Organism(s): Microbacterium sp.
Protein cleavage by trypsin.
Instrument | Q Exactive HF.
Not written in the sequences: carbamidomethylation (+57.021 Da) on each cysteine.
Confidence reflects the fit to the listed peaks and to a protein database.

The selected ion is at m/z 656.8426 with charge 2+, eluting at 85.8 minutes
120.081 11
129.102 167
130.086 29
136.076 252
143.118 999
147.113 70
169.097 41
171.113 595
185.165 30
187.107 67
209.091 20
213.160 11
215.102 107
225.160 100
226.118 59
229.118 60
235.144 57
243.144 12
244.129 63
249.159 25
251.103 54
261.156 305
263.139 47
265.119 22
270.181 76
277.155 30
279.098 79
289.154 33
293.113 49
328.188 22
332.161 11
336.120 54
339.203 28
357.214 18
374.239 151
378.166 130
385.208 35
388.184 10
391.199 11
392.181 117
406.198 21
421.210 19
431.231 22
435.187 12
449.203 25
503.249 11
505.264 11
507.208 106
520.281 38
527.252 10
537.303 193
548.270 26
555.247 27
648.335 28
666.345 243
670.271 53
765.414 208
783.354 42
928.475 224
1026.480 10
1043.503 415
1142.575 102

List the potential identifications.
GLVDYVEYLNK, 99%

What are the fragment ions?
129.102 → y1-H2O
130.086 → y1-NH3
136.076 → imm. Y
143.118 → a2
147.113 → y1
171.113 → b2
185.165 → int(LV-CO)
187.107 → int(VD-CO)
213.160 → int(LV)
215.102 → int(VD)
229.118 → int(VE)
235.144 → int(YV-CO)
243.144 → y2-H2O
244.129 → y2-NH3
249.159 → int(YL-CO)
251.103 → int(DY-CO)
261.156 → y2
263.139 → int(YV)
265.119 → int(EY-CO)
270.181 → b3
277.155 → int(YL)
279.098 → int(DY)
293.113 → int(EY)
328.188 → int(LVD)
357.214 → y3-NH3
374.239 → y3
378.166 → int(VDY)
385.208 → b4
388.184 → int(EYL-H2O)
391.199 → int(YLN)
392.181 → int(YVE)
406.198 → int(EYL)
505.264 → int(VEYL)
507.208 → int(DYVE)
520.281 → y4-NH3
537.303 → y4
548.270 → b5
555.247 → int(YVEY)
648.335 → prec-NH3^2
666.345 → y5
765.414 → y6
928.475 → y7
1026.480 → y8-NH3
1043.503 → y8
1142.575 → y9